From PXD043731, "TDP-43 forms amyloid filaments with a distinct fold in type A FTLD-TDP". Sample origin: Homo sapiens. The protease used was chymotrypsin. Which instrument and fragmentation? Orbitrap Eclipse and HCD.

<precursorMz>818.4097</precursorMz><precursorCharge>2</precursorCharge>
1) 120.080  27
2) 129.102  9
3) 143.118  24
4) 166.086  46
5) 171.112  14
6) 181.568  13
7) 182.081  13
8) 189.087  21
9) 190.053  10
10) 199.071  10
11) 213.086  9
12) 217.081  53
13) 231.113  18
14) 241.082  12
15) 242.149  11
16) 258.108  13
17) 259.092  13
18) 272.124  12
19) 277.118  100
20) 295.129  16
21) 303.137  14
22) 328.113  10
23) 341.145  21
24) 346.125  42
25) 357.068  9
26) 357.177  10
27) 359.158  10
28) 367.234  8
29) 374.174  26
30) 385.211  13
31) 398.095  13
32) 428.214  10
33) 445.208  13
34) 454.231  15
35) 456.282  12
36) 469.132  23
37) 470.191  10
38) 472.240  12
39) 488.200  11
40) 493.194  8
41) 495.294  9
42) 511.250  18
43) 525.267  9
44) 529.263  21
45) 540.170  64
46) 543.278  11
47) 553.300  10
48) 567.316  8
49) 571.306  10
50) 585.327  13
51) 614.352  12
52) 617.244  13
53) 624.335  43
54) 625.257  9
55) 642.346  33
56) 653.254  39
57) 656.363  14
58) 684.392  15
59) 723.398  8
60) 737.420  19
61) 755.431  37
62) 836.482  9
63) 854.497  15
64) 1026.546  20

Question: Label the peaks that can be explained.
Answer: y1 +F 166.086, y2 +E 295.129, b2 +AV 171.112, b3 +A 242.149, b5 +GE 428.214, b6 +T 529.263, b7 +I 642.346, b8 +L 755.431, b9 +V 854.497, b11 +DG 1026.546, y2-H2O 277.118, y4-H2O 493.194, b6-H2O 511.250, b7-H2O 624.335, b8-H2O 737.420, b9-H2O 836.482, a2 143.118, a7 614.352, int(AGE) 258.108, int(VDG) 272.124, int(SEE-H2O) 328.113, int(SEE) 346.125, int(VAGE) 357.177, int(AGET) 359.158, int(LVDG) 385.211, Imm-F 120.080

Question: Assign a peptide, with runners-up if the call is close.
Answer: AVAGETILVDGVSEEF [99%]

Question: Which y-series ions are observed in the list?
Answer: y1 and y2.